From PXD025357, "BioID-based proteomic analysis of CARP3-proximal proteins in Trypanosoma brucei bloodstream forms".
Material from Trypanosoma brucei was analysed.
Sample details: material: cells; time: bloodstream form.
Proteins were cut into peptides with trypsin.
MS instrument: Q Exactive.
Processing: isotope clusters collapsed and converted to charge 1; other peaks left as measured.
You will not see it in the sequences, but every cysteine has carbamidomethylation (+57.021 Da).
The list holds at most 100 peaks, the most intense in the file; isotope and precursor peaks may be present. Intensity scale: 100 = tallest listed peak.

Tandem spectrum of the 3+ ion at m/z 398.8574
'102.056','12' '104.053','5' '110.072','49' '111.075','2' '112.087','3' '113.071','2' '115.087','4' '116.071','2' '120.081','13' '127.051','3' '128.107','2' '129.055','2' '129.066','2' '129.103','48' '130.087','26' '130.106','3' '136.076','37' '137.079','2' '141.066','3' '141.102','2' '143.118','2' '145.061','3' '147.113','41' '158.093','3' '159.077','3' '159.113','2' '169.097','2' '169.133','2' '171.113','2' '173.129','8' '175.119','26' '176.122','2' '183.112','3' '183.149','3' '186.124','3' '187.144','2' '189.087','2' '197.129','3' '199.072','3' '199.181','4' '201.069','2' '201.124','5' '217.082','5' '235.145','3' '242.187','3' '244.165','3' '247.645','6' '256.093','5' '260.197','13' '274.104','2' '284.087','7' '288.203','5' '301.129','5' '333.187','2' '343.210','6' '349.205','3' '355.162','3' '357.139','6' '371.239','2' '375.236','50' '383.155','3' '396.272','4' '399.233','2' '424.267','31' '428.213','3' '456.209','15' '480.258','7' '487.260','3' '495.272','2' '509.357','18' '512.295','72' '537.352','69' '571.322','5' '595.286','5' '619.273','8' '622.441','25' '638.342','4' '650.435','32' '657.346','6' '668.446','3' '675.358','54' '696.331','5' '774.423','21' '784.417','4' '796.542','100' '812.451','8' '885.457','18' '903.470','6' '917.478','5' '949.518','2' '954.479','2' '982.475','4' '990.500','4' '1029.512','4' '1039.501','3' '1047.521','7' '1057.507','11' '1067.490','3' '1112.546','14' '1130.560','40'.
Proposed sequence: M[+15.9949]GSEVYHSLR (confidence 99%)
Elemental formula: C50H79N15O17S
Error: +0.4 ppm
Explained intensity: 39%
Bond coverage: 9 of 9
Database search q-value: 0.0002
Protein match: phosphopyruvate hydratase (Tb10.70.4740, Q38BV6)
Protein positions: 182-191
Observed mass: 1193.550 Da
Marked peaks: 175.119: y1; 288.203: y2; 375.236: y3; 512.295: y4; 675.358: y5; 774.423: y6; 903.470: y7; 990.500: y8; 1047.521: y9; 158.093: y1-NH3; 495.272: y4-NH3; 247.645: y4-H2O++; 657.346: y5-H2O; 885.457: y7-H2O; 1029.512: y9-H2O; 141.066: b2-CH4SO; 357.139: b4-CH4SO; 456.209: b5-CH4SO; 619.273: b6-CH4SO; 256.093: int. GSE-H2O; 274.104: int. GSE; 102.056: immonium E; 104.053: immonium M; 110.072: immonium H; 112.087: immonium R-NH3; 136.076: immonium Y; 111.075: immonium H iso1; 137.079: immonium Y iso1; 176.122: y1 iso1